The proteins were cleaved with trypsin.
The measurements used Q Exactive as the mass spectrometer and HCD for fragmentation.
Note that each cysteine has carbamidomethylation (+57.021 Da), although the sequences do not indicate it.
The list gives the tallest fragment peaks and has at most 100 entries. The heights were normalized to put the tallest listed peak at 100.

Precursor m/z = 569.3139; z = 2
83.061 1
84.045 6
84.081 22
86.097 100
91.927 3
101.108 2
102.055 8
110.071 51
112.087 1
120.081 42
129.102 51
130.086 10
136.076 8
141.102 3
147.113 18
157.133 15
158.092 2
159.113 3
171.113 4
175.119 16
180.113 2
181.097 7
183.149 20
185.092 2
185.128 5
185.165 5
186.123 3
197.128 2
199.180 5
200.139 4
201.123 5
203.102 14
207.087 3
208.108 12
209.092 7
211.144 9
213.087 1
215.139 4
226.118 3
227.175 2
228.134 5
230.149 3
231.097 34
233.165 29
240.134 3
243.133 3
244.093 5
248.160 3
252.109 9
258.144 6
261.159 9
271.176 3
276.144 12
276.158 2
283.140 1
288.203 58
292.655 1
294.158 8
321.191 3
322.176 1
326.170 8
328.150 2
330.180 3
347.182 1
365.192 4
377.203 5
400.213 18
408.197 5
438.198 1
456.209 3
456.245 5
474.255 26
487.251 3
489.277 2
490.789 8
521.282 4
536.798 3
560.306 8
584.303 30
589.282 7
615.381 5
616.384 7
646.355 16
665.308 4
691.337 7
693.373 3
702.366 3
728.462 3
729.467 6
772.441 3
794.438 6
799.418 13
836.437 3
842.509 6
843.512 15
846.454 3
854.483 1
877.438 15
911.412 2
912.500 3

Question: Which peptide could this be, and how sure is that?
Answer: QPLPLDPTEK, high, 99%

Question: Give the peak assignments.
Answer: 86.097 is imm L/I | 129.102 is y1-H2O | 474.255 is y4 | 84.081 is imm K-NH3 | 147.113 is y1 | 400.213 is y7^2 | 646.355 is b6-H2O | 799.418 is y7 | 208.108 is b2-H2O | 130.086 is y1-NH3 | 102.055 is imm E | 560.306 is p-H2O^2 | 326.170 is internal-PLD | 209.092 is b2-NH3 | 589.282 is y5 | 258.144 is y2-H2O | 84.045 is imm E-H2O | 377.203 is y3 | 456.245 is y4-H2O | 912.500 is y8 | 226.118 is b2 | 321.191 is b3-H2O | 702.366 is y6 | 101.108 is imm K | 328.150 is internal-PTE | 276.158 is y2 | 322.176 is b3-NH3

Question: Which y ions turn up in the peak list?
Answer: y1, y2, y3, y4, y5, y6, y7 and y8.

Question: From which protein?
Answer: Aspartate--tRNA(Asp/Asn) ligase (aspS, O26328, Methanothermobacter thermautotrophicus), residues 108 to 117.

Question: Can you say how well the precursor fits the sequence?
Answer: The calculated m/z equals 569.3111; accordingly, the error equals +4.8 ppm.